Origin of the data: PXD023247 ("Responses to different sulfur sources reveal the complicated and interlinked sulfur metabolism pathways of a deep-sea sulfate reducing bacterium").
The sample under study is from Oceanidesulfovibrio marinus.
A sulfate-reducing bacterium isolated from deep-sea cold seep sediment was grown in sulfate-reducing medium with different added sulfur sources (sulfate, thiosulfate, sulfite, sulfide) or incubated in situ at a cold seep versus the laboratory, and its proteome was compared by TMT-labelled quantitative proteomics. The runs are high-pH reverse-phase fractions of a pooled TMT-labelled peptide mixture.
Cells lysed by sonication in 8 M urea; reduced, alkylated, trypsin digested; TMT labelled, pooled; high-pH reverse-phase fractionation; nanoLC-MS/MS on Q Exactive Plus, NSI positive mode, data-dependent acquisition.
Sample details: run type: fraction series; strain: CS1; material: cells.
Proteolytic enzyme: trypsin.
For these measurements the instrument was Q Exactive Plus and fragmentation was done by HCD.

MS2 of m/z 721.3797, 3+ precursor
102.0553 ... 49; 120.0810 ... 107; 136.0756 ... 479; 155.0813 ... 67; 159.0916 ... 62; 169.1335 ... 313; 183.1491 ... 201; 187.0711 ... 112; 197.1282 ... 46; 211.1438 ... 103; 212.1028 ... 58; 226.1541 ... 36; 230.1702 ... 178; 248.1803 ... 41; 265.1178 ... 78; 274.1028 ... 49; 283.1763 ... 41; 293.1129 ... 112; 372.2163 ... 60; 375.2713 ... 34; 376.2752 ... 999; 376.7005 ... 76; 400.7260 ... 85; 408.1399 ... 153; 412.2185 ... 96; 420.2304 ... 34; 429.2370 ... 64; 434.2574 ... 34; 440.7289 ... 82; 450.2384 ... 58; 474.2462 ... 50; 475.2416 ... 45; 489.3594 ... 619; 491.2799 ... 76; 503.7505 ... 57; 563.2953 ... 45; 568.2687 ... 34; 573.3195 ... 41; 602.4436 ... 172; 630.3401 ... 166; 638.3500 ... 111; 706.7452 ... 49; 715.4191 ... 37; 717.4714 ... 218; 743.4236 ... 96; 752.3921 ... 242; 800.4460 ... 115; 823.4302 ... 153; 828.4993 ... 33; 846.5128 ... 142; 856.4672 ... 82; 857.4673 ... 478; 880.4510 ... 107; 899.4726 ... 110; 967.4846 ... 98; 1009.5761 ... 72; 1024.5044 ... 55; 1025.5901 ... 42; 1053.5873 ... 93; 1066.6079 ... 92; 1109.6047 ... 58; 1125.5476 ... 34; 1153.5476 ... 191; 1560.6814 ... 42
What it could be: {"(tmt)-GFGFNAGSGEYEDLIK(tmt)": "99%"}
Mass error: +3.5 ppm; Intensity explained: 59%; Backbone bonds with an ion: 14 of 15; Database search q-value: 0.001; Protein's organism: Oceanidesulfovibrio marinus; Cleavage: one end was not made by the enzyme; Residues whose order the peaks leave open: G1-F2
Peaks accounted for:
ion	m/z
E immonium	102.06
F immonium	120.08
Y immonium	136.08
internal GE	187.07
tag ion	230.17
internal EY-28	265.12
internal SGE	274.10
internal EY	293.11
y1	376.28
internal YED	408.14
b2	434.26
y2	489.36
b3	491.28
y3	602.44
b4	638.35
y4	717.47
b5	752.39
b6	823.43
y5-18	828.50
y5	846.51
b7	880.45
b8	967.48
y6	1009.58
b9	1024.50
a10	1125.55
b10	1153.55
b13	1560.68